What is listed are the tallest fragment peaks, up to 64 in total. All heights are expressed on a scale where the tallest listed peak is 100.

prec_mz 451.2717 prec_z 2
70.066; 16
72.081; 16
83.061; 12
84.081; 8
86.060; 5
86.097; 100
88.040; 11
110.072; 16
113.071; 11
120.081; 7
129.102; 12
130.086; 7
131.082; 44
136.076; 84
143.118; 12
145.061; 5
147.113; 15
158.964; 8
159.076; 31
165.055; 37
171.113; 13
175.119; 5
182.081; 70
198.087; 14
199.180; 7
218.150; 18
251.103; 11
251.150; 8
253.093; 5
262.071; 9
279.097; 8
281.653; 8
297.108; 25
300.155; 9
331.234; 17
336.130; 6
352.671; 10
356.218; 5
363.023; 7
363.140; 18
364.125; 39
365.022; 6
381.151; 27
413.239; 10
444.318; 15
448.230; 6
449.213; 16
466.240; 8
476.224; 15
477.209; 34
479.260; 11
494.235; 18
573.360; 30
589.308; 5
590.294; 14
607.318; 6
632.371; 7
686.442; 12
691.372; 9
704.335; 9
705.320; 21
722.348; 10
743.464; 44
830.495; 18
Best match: ASGLEILAK 99%
Mods: none
Backbone bonds with an ion: 8 of 8
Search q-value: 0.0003
Source protein: Uncharacterized protein (NVIE_0427, A0A060HG85)
Residues: 2-10
Precursor neutral mass: 900.529 Da
Fragment assignments: 147.11: y1, 218.15: y2, 331.23: y3, 444.32: y4, 573.36: y5, 686.44: y6, 743.46: y7, 830.50: y8, 159.08: b2, 129.10: y1-H2O, 130.09: y1-NH3, 198.09: b3-H2O, 131.08: a2, 300.16: internal-GLE, 356.22: internal-LEI, 413.24: internal-GLEI, 84.08: immonium K-NH3, 86.10: immonium L/I

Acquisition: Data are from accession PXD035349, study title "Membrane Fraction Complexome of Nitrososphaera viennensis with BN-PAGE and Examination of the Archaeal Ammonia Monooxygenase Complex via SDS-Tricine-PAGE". Species: Nitrososphaera viennensis EN76. Experimental condition: strain: EN76; material: membrane fraction; medium: freshwater medium with ammonium chloride and pyruvate; setting: continuous bioreactor culture; extract: n-dodecyl-beta-D-maltoside solubilised membrane proteins, gel bands. The enzyme used for digestion was trypsin. The instrument in this experiment was Q Exactive HF. The software merged each recognised isotope cluster into one peak at charge 1.